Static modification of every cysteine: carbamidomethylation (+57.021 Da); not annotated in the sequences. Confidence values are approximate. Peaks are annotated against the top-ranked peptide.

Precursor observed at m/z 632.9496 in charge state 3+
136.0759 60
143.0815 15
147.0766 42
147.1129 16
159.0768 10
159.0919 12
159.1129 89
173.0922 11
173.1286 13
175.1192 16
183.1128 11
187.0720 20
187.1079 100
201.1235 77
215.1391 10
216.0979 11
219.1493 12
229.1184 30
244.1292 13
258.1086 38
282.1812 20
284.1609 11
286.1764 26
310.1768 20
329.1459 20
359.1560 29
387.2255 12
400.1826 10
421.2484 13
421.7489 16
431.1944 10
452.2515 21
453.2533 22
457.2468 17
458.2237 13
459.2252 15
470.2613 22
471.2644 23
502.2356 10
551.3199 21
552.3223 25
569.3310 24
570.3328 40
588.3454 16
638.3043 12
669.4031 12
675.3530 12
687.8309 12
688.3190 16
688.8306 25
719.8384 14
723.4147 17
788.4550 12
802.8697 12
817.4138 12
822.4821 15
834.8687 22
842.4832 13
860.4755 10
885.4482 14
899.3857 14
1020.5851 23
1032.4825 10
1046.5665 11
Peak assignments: 147.1129 = y1, 310.1768 = y2, 457.2468 = y3, 570.3328 = y4, 885.4482 = y6, 1032.4825 = y7, 638.3043 = y9++, 719.8384 = y10++, 834.8687 = y12++, 899.3857 = y13++, 229.1184 = b2, 147.0766 = y2-NH3++, 552.3223 = y4-H2O, 802.8697 = y12-CH4SO++, 201.1235 = a2, 136.0759 = Imm-Y, 159.0919 = Imm-W
Ranking:
- VEDDYN(deam)KM(ox)WEIFYK, very high
Chemical formula: C88H121N17O28S
Theoretical neutral mass: 1895.8288 Da
Matched intensity: 33%
Cleavages seen: 10 of 13
Observed mass: 1895.827 Da

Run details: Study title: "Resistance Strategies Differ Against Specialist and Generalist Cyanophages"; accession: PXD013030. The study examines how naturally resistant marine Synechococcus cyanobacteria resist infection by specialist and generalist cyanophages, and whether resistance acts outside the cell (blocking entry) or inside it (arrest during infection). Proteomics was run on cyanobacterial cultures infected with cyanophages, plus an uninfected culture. Experimental condition: organism: Synechococcus; treatment: cyanophage infection. The proteins were cleaved with trypsin. The peptide ions were fragmented by HCD; the mass spectrometer was Q Exactive.